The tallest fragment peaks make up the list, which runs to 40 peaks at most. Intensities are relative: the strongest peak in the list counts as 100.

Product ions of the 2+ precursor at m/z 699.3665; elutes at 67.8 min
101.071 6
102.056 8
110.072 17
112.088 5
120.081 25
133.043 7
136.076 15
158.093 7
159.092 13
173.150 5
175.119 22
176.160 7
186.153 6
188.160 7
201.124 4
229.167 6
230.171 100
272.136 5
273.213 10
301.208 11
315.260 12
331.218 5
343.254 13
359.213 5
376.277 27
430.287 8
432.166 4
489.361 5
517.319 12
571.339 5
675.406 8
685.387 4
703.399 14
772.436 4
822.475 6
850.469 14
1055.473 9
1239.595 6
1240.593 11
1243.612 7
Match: [+229.1629]-LSSWFVC[+57.0215]NR
Confidence: high, 99%
Other contenders: none found
Mods: a TMT 6/10/11-plex tag on the N-terminus and carbamidomethylation on C7 | Mass error: +4.3 ppm | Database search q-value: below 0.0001 | Species: Mus musculus | Observed mass: 1396.718 Da | Order not fixed by the main ion series: V6-N8
Assigned peaks:
intact tag: 230.171
Imm-F: 120.081
y1: 175.119
b4: 703.399
b5: 850.469
Imm-W: 159.092
b1: 343.254
a1: 315.260
b3: 517.319
y8: 1055.473
b2: 430.287
a4: 675.406
Imm-C(cam): 133.043
y1-NH3: 158.093
a5: 822.475
y2-NH3: 272.136
Imm-R-NH3: 112.088
b4-H2O: 685.387
y3-NH3: 432.166

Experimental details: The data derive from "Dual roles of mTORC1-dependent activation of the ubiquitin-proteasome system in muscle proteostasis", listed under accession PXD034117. Taxonomy: Mus musculus. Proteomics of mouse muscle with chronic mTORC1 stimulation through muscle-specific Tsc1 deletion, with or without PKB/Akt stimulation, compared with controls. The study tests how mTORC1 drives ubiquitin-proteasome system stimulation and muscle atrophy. Experimental condition: material: skeletal muscle. Protease for the digest: trypsin. Spectra from Q Exactive HF.